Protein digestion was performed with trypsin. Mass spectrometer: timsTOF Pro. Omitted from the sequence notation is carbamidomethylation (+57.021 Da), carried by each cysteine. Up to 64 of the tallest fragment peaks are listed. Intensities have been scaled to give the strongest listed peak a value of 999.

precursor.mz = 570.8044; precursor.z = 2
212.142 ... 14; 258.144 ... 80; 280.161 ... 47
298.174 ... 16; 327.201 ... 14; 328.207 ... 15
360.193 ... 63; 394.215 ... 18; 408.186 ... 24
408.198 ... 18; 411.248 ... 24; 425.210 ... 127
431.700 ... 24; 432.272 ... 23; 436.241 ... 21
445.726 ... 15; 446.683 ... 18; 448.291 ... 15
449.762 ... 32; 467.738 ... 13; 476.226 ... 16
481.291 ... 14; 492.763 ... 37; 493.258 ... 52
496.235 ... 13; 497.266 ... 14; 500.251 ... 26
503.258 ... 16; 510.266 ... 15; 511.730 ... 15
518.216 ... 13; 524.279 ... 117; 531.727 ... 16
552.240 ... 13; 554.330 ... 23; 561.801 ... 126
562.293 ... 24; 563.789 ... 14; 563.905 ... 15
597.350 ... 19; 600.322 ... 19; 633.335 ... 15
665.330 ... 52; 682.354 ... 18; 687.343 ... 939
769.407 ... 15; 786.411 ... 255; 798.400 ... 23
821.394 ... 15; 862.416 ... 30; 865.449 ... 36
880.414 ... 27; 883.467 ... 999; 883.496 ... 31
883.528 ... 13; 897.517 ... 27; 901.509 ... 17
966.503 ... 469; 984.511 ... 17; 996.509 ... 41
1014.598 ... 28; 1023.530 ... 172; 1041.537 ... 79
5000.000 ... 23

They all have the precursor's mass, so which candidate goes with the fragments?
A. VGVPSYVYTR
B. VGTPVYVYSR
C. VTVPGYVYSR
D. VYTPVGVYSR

(B)
Matched b and y ions by option: 5 for A, 10 for B, 5 for C and 4 for D.

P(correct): 99%
Annotated peaks: 258.144 is b3, 298.174 is int. TPV, 360.193 is int. PVY, 408.186 is y3-NH3, 425.210 is y3, 492.763 is y8++, 524.279 is y4, 561.801 is p-H2O++, 562.293 is p-NH3++, 687.343 is y5, 786.411 is y6, 865.449 is y7-H2O, 883.467 is y7, 966.503 is b9, 984.511 is y8, 1023.530 is y9-H2O, 1041.537 is y9